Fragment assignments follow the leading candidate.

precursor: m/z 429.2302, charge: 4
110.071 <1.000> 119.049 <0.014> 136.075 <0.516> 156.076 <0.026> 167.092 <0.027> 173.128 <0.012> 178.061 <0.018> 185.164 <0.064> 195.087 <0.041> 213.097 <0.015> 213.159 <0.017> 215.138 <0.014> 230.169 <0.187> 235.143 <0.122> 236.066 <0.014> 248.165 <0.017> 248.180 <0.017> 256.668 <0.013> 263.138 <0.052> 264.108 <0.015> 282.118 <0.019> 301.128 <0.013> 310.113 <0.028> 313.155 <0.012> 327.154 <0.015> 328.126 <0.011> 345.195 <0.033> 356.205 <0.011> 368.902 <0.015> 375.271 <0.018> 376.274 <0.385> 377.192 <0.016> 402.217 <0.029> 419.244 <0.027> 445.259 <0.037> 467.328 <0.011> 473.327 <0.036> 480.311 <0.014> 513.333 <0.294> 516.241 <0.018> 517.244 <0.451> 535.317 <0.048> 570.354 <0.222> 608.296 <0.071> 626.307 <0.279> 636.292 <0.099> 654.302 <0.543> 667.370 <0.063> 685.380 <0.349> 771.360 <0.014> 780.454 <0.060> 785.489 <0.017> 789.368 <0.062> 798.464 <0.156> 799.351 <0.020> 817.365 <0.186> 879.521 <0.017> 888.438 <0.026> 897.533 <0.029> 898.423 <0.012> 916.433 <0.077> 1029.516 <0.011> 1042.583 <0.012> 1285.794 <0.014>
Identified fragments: y_1 (376.274); y_2 (513.333); y_3 (570.354); y_4 (685.380); y_5 (798.464); y_6 (897.533); b_1 (345.195); b_2 (402.217); b_3 (517.244); b_4 (654.302); b_5 (817.365); b_6 (916.433); b_7 (1029.516); y_4-H2O (667.370); b_4-H2O (636.292); b_5-H2O (799.351); b_6-H2O (898.423); a_4 (626.307); a_5 (789.368); a_6 (888.438); internal GH-CO (167.092); internal VL-CO (185.164); internal GH (195.087); internal VL (213.159); internal YV-CO (235.143); internal YV (263.138); internal HY (301.128); internal GDH (310.113); H immonium (110.071); Y immonium (136.075); whole tag (230.169)
Candidate: [TMT6plex]-DGDHYVLN[Deamidated]GHK[TMT6plex] (prob. 99%)
Mods: a TMT 6/10/11-plex tag on the N-terminus, deamidation on N8 and a TMT 6/10/11-plex tag on K11 | Theoretical neutral mass: 1712.8888 Da | Mass error: +1.7 ppm | Share of listed intensity explained: 89% | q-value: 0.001 | From protein: Isovaleryl-CoA dehydrogenase, mitochondrial (NEMVEDRAFT_v1g194219, A7SWC2) | Taxon: Nematostella vectensis | Measured neutral mass: 1712.892 Da | Residues the ladder does not order: none

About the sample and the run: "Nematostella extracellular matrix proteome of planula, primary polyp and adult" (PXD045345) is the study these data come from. The biological source of the sample is Nematostella vectensis. Experimental condition: material: decellularized mesoglea (extracellular matrix). Protease: trypsin. These spectra were measured on Q Exactive.